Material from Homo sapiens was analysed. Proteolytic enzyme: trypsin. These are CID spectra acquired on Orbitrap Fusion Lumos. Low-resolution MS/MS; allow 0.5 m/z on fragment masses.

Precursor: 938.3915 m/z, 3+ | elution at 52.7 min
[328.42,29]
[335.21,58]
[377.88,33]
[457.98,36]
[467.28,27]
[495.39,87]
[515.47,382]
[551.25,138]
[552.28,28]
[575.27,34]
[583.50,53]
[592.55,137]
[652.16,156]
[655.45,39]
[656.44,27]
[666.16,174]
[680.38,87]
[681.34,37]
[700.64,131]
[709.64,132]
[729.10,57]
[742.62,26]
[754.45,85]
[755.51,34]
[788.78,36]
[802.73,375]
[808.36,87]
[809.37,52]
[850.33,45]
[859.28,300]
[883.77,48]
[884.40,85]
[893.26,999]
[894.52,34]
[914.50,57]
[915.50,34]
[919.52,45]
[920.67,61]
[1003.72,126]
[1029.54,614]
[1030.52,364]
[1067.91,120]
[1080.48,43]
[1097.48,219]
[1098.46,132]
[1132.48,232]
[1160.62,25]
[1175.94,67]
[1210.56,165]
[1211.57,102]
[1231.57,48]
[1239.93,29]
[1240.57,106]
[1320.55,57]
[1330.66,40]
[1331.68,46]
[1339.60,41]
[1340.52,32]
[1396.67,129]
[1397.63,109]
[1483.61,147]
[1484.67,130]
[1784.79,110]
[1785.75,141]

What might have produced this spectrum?
(tmt)-GAHC(cam)VC(cam)DPGFSGELC(cam)EQESEC(cam)R
Posterior probability: 99%
Other possibilities: nothing close

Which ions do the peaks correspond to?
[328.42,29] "b(4)²⁺"
[335.21,58] "y(2)"
[377.88,33] "b(5)²⁺"
[457.98,36] "b(6)²⁺"
[467.28,27] "a(3)"
[495.39,87] "b(3)"
[515.47,382] "b(7)²⁺"
[551.25,138] "y(4)"
[552.28,28] "y(4) iso1"
[575.27,34] "none"
[583.50,53] "none"
[592.55,137] "b(9)²⁺"
[652.16,156] "none"
[655.45,39] "b(4)"
[656.44,27] "none"
[666.16,174] "b(10)²⁺"
[680.38,87] "y(5)"
[681.34,37] "y(5) iso1"
[700.64,131] "b(11)-H2O²⁺"
[709.64,132] "b(11)²⁺"
[729.10,57] "b(12)-H2O²⁺"
[742.62,26] "y(12)²⁺"
[754.45,85] "b(5)"
[755.51,34] "b(5) iso1"
[788.78,36] "none"
[802.73,375] "b(13)²⁺"
[808.36,87] "y(6)"
[809.37,52] "y(6) iso1"
[850.33,45] "none"
[859.28,300] "b(14)²⁺"
[883.77,48] "none"
[884.40,85] "none"
[893.26,999] "y(15)²⁺"
[894.52,34] "none"
[914.50,57] "b(6)"
[915.50,34] "b(6) iso1"
[919.52,45] "y(7)-H2O"
[920.67,61] "none"
[1003.72,126] "b(16)²⁺"
[1029.54,614] "b(7)"
[1030.52,364] "none"
[1067.91,120] "b(17)²⁺"
[1080.48,43] "none"
[1097.48,219] "y(8)"
[1098.46,132] "y(8) iso1"
[1132.48,232] "none"
[1160.62,25] "none"
[1175.94,67] "none"
[1210.56,165] "y(9)"
[1211.57,102] "y(9) iso1"
[1231.57,48] "none"
[1239.93,29] "none"
[1240.57,106] "none"
[1320.55,57] "none"
[1330.66,40] "b(10)"
[1331.68,46] "none"
[1339.60,41] "y(10)"
[1340.52,32] "y(10) iso1"
[1396.67,129] "y(11)"
[1397.63,109] "y(11) iso1"
[1483.61,147] "y(12)"
[1484.67,130] "y(12) iso1"
[1784.79,110] "y(15)"
[1785.75,141] "y(15) iso1"

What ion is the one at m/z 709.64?
It is b(11)²⁺ at m/z 709.64: the first 11 residues (GAHCVCDPGFS), charge 2+.

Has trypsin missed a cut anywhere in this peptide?
No missed cleavages.

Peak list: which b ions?
b3, b4, b5, b6, b7, b9, b10, b11, b13, b14, b16 and b17.